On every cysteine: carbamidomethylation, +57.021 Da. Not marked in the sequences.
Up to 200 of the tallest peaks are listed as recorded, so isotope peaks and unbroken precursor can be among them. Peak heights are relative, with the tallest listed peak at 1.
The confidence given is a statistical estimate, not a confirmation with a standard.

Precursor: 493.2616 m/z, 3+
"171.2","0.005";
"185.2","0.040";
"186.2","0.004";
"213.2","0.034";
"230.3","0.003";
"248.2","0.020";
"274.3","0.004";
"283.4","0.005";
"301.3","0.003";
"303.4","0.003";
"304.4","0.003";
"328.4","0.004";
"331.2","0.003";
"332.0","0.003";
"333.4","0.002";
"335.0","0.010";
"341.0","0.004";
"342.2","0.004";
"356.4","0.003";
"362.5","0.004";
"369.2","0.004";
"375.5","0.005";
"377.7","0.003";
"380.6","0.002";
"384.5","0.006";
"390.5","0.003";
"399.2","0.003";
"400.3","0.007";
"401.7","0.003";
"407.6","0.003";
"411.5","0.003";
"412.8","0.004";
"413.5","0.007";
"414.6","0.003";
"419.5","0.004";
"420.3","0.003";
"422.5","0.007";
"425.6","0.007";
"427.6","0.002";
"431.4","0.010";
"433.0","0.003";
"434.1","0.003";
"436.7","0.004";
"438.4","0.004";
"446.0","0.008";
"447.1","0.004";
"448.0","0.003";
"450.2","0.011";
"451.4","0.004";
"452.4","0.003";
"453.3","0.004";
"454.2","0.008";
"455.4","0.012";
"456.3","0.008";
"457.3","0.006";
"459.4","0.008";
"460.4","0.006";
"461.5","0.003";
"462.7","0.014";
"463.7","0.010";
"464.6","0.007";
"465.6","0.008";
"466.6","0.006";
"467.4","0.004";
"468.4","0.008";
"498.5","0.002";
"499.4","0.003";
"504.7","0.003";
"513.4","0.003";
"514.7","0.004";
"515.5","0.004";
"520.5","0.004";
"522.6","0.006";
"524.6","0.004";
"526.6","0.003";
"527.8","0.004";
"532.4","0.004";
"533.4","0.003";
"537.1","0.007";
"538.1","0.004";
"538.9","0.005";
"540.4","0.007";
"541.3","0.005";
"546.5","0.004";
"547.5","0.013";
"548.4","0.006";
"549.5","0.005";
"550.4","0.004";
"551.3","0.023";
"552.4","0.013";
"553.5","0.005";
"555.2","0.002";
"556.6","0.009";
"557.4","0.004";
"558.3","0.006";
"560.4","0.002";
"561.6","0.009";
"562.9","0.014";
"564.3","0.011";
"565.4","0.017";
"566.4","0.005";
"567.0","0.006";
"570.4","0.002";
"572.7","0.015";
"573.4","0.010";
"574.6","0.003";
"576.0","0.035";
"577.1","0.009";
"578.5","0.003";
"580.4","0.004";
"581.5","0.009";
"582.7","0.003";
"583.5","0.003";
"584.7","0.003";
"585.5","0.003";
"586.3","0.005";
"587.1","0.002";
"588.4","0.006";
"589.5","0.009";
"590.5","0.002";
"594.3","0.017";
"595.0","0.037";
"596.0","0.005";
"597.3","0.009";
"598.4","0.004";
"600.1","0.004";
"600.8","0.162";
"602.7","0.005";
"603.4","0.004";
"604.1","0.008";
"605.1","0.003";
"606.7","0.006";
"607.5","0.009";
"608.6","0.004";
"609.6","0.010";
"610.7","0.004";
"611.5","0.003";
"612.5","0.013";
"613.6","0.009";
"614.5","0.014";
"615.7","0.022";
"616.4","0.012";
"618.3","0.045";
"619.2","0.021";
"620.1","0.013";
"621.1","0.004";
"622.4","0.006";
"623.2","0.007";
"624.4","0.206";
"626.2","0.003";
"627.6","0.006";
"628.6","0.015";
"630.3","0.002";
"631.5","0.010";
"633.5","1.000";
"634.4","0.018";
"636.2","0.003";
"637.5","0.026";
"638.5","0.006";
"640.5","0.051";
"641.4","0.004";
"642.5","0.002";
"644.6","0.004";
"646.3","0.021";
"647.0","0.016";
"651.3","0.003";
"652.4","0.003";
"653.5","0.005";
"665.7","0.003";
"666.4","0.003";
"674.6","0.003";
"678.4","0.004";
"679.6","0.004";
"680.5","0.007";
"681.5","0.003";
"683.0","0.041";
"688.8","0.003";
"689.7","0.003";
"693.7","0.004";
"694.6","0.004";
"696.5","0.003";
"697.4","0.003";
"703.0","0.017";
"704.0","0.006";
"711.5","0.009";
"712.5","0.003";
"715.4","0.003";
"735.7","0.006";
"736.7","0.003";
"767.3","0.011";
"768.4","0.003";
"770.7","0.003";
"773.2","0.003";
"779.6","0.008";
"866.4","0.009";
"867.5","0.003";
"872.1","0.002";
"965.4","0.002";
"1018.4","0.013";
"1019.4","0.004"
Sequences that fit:
  LVDGKVVSETSDTK, 99%
Mods: none; Error: -2.8 ppm; Intensity explained: 50%; Cleavages seen: 5 of 13; Protein match: KRT18 protein (KRT18, A6H7D3); Precursor neutral mass: 1476.763 Da; Residues whose order the peaks leave open: G4-E9, T10-D12, T13-K14
Fragment assignments: 633.5 (y(12)++), 624.4 (y(12)-H2O++), 683.0 (y(13)++), 185.2 (a(2)), 576.0 (y(11)++), 213.2 (b(2)), 551.3 (y(5)), 615.7 (b(12)++)

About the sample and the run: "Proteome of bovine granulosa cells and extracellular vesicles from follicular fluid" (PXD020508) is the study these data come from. The material is from Bos taurus. Sample details: material: granulosa cells; setting: small antral follicles 3-6 mm; extract: SDS-PAGE 10 bands, in-gel trypsin digest. Proteins were proteolysed with trypsin. Instrument used: LTQ Orbitrap Velos. Fragments were measured at unit resolution, so match them within 0.5 m/z.